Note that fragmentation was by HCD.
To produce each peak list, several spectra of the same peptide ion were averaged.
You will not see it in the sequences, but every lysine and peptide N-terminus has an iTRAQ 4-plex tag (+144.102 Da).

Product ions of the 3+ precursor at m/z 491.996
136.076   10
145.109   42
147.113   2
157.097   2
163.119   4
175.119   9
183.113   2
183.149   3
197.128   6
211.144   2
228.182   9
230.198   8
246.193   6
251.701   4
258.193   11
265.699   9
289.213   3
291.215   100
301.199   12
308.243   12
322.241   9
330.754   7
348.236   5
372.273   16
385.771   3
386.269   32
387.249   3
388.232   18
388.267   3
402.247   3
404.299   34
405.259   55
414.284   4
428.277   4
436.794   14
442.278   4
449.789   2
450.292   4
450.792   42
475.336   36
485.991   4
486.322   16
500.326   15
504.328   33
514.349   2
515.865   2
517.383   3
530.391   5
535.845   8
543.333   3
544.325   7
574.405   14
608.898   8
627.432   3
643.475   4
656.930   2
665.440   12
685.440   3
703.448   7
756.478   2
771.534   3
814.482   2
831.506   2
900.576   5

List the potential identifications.
IKLQEVAIK
Reliability: 0.99
Lower-ranked matches: n/a

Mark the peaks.
291.22 (y1); 404.30 (y2); 475.34 (y3); 574.41 (y4); 703.45 (y5); 831.51 (y6); 608.90 (y8++); 258.19 (b1); 530.39 (b2); 265.70 (b2++); 643.48 (b3); 322.24 (b3++); 771.53 (b4); 386.27 (b4++); 900.58 (b5); 450.79 (b5++); 500.33 (b6++); 535.85 (b7++); 685.44 (y5-H2O); 814.48 (y6-NH3); 442.28 (b5-NH3++); 230.20 (a1); 485.99 (p-H2O+++); 486.32 (p-NH3+++); 514.35 (internal KLQ); 145.11 (tag ion)

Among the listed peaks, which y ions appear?
y1, y2, y3, y4, y5, y6 and y8.

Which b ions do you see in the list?
b1, b2, b3, b4, b5, b6 and b7.

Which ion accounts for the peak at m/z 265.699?
m/z 265.699 = b2++; the first 2 residues (IK), charge 2+.